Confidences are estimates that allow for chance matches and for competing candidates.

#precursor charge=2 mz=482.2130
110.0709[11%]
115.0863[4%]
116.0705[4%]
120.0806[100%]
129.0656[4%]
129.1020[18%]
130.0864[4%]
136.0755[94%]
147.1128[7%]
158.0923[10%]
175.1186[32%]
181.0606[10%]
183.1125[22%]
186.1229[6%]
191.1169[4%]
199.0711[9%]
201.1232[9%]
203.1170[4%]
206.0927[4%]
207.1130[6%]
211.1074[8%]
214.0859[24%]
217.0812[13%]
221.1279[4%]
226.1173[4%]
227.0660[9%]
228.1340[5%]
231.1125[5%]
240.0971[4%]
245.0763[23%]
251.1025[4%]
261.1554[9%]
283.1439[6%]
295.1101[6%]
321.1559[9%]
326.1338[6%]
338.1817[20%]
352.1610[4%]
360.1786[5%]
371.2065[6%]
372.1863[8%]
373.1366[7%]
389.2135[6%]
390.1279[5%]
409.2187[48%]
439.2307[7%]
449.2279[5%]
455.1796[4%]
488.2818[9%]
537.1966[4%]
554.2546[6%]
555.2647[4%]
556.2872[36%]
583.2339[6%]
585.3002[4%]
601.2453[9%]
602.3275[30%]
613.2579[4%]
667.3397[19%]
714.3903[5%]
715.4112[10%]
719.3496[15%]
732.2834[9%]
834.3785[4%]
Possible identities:
#1 EDYFAYR, probability 99%
PTMs: none
Matched intensity: 53%
Backbone bonds with an ion: 6 of 6
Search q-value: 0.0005
From protein: SWI/SNF-related matrix-associated actin-dependent regulator of chromatin subfamily A member 4 (SMARCA4, P51532)
Position in protein: 1113-1119
Species: Homo sapiens
Cleavage: one end was not made by the enzyme
Order not shown by the fragments: none
Annotation:
mz,ion
175.1186,y1
338.1817,y2
409.2187,y3
556.2872,y4
719.3496,y5
360.1786,y5++
834.3785,y6
245.0763,b2
158.0923,y1-NH3
321.1559,y2-NH3
227.0660,b2-H2O
390.1279,b3-H2O
537.1966,b4-H2O
217.0812,a2
120.0806,imm(F)
136.0755,imm(Y)

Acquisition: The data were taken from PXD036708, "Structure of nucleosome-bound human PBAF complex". Sample: Homo sapiens. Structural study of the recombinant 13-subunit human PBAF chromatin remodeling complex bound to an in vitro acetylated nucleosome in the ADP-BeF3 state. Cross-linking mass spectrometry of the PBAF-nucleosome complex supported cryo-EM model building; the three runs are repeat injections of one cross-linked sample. Sample conditions: strain: Expi293F; material: purified recombinant PBAF complex bound to acetylated nucleosome; treatment: DSS cross-linking with ADP-BeF3. The protease used was trypsin. The peptide ions were fragmented by HCD; the mass spectrometer was Q Exactive.